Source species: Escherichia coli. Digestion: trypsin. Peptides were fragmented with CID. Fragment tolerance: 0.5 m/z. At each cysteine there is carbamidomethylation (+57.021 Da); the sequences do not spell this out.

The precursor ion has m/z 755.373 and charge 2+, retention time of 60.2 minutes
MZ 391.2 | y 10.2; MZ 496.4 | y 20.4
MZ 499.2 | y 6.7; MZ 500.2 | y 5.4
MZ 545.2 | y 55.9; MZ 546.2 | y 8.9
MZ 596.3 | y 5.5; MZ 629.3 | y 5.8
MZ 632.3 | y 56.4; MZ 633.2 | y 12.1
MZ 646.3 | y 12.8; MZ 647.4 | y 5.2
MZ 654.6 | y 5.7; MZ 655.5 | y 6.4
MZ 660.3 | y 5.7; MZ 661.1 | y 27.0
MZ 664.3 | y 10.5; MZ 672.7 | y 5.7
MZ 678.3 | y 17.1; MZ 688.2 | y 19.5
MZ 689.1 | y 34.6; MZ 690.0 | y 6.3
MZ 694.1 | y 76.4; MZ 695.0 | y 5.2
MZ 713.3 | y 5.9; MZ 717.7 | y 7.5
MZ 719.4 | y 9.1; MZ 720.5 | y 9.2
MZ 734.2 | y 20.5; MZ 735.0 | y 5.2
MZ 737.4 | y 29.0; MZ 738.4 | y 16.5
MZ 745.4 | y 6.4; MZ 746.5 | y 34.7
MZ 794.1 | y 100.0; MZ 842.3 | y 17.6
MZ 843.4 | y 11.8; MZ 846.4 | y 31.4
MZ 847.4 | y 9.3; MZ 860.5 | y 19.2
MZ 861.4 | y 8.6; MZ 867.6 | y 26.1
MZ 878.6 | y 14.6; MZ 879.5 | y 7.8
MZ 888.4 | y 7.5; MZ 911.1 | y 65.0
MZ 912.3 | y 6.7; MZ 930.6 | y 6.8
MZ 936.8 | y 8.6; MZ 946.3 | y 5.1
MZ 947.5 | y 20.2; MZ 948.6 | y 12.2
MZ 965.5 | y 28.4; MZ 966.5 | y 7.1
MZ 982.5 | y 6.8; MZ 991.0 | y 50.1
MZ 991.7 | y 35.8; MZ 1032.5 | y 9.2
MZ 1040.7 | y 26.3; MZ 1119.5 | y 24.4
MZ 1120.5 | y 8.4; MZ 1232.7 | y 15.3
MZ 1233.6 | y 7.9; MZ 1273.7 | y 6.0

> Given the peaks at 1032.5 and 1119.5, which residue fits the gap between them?
Difference 87.0, in line with serine (S) (residue mass 87.0).

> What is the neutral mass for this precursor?
A neutral mass of 1508.731 Da follows from (m/z − 1.00728) × 2.

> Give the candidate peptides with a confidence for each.
NYLSSVTLSPADKD
Match confidence: 99%

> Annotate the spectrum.
* 632.3 = y(6)
* 545.2 = y(5)
* 746.5 = p-18^2
* 689.1 = b(13)^2
* 846.4 = y(8)
* 965.5 = b(9)
* 1119.5 = y(11)
* 947.5 = b(9)-18
* 860.5 = b(8)-18
* 1232.7 = y(12)
* 878.6 = b(8)
* 646.3 = b(6)-18
* 948.6 = b(9)-18+i
* 633.2 = y(6)+i
* 664.3 = b(6)
* 391.2 = b(3)
* 847.4 = y(8)+i
* 1032.5 = y(10)
* 546.2 = y(5)+i
* 1120.5 = y(11)+i
* 1233.6 = y(12)+i
* 879.5 = b(8)+i
* 966.5 = b(9)+i
* 745.4 = y(7)